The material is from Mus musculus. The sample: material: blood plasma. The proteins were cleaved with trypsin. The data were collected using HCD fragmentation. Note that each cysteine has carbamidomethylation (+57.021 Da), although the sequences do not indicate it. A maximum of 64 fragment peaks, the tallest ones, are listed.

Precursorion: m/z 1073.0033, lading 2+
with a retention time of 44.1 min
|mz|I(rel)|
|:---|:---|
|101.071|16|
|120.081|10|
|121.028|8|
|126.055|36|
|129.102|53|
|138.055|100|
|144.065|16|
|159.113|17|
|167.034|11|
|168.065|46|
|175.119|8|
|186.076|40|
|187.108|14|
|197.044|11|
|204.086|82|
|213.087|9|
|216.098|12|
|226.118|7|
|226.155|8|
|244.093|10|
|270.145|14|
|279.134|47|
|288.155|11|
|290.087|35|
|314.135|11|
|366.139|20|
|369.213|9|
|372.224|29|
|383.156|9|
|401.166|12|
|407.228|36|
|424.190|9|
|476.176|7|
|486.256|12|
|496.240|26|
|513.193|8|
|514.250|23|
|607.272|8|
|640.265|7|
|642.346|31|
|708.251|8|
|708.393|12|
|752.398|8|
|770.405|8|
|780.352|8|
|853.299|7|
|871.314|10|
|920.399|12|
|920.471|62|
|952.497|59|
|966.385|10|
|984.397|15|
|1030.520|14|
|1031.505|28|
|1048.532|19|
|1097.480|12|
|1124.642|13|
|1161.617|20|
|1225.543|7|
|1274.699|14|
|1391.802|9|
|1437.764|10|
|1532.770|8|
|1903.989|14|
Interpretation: GGETSEM[+15.9949]YLIQPDTSIKPY
ID confidence: confident
Lower-ranked matches: none in contention
Mods: oxidation on M7
Share of listed intensity explained: 37%
Cleavages seen: 9 of 18
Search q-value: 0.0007
Neutral mass: 2143.992 Da
Stretches of unproven order: G1-E3, T4-M7, P12-D13, T14-I16, P18-Y19
Explained peaks:
ion	m/z
imm(Q)	101.071
a3+	216.098
b3+	244.093
y2+	279.134
int(PDT)	314.135
int(PDTS)	401.166
y3+	407.228
int(M[+15.9949]YL)	424.190
int(PDTSI)	514.250
int(PDTSIK)	642.346
b7+	708.251
y6+	708.393
b8-H2O+	853.299
b8+	871.314
b9-CH4SO+	920.399
y8+	920.471
b9-H2O+	966.385
b9+	984.397
y9-H2O+	1030.520
y9-NH3+	1031.505
y9+	1048.532
b10+	1097.480
y10+	1161.617
b11+	1225.543
y11+	1274.699
y12+	1437.764